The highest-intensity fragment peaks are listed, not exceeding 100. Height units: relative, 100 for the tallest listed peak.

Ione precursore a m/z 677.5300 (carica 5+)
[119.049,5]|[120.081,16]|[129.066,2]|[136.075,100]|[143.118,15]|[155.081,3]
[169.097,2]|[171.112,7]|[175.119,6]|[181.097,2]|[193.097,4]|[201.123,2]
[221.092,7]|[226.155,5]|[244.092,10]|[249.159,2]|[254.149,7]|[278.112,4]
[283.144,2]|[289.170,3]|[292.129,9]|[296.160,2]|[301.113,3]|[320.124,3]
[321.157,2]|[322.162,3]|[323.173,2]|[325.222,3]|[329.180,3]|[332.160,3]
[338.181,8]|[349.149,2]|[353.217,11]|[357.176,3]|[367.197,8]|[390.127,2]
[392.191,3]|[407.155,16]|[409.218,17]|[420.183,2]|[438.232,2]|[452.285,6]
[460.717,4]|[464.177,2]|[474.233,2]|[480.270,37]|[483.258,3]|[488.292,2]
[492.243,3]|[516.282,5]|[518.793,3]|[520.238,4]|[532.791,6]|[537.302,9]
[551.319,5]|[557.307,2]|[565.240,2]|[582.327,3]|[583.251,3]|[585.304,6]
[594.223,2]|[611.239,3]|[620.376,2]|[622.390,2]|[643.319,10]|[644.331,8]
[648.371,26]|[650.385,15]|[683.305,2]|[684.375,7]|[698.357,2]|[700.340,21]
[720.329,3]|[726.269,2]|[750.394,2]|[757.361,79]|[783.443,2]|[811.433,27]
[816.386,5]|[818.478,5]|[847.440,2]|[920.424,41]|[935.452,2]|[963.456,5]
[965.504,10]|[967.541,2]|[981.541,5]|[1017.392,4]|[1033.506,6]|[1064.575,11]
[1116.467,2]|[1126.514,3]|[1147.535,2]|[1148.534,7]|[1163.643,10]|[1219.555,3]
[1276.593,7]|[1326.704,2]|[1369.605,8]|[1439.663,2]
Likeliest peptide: AVPPTAIPAYPGVVYQ[+0.9840]DGFYGADLYGGYAAYR
Conf.: low, 60%
Next best: AVPPTAIPAYPGVVYQDGFYGADLYGGYAAYR picked at isotope +1 (very low, 35%)
The 1 Da shift has two readings: isotope or deamidation.
Source protein: RNA binding protein fox-1 homolog 2 (RBFOX2, O43251); Residues: 298-329; Species: Homo sapiens; Observed mass: 3382.614 Da
Peak identities (best match): 120.081 is imm(F); 129.066 is int. GA; 136.075 is imm(Y); 143.118 is a_2; 155.081 is int. PG; 169.097 is int. PA; 171.112 is b_2; 175.119 is y_1; 193.097 is int. YG-CO; 221.092 is int. YG; 244.092 is int. GAD; 254.149 is int. PGV; 278.112 is int. YGG; 292.129 is int. YGA; 296.160 is int. PPT; 320.124 is int. DGF; 321.157 is y_2-NH3; 322.162 is y_5++; 332.160 is int. PAY; 338.181 is y_2; 349.149 is int. GGYA; 353.217 is int. AIPA; 357.176 is int. GADL; 367.197 is int. PPTA; 392.191 is y_3-NH3; 407.155 is int. YGAD; 409.218 is y_3; 460.717 is y_8++; 516.282 is int. PGVVY; 537.302 is b_6; 551.319 is int. PTAIPA; 585.304 is int. PAYPGV; 622.390 is a_7; 643.319 is y_5; 650.385 is b_7; 700.340 is y_6; 720.329 is y_13++; 757.361 is y_7; 818.478 is b_9; 920.424 is y_8; 981.541 is b_10; 1033.506 is y_9; 1148.534 is y_10; 1276.593 is y_12; 1439.663 is y_13

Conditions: Species of origin: Homo sapiens. The peptides come from proteins digested with trypsin. The technique used to fragment the peptides was HCD.